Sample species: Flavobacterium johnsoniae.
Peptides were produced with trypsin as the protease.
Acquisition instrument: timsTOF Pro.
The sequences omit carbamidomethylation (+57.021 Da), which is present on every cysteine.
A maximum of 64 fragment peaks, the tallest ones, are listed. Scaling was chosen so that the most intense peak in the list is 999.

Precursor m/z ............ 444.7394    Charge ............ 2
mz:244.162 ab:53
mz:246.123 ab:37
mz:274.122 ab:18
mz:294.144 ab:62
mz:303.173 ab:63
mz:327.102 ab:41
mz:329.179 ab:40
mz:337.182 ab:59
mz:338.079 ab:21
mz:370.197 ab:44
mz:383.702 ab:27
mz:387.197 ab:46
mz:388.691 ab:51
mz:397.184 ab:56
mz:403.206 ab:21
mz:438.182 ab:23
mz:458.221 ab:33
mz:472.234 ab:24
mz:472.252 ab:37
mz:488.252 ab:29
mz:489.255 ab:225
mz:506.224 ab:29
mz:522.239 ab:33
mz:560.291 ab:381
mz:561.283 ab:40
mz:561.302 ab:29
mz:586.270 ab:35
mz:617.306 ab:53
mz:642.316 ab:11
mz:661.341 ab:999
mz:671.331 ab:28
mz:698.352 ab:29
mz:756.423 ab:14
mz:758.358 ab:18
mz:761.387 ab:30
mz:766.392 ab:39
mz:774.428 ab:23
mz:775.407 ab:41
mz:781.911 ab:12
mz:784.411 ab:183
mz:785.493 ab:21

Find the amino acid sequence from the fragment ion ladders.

With m/z 444.7394 and charge 2+, the precursor has a neutral mass of 887.464 Da.

The y series goes from the C-terminus, and its starting value is water plus a proton (19.018):
y2 303.173: +284.155 = possibly Q + R (order not shown)
y3 489.255: +186.082 = W
y4 560.291: +71.036 = A
y5 661.341: +101.050 = T
y6 774.428: +113.087 = L/I
From the final y ion to the full peptide (MH+): 114.04 = N

From these steps alone: NLTAW[284.155]. Read L as L or I.

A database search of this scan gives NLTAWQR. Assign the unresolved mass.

QR weighs 284.160, for the gap of 284.155.
The whole peptide comes to 887.461 Da, against 887.464 measured.

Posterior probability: 0.99
Ions assigned: y2 (303.17), y3 (489.26), y4 (560.29), y5 (661.34), y6 (774.43), b3 (329.18), y3-NH3 (472.23), y6-H2O (756.42), LTAW internal (472.25)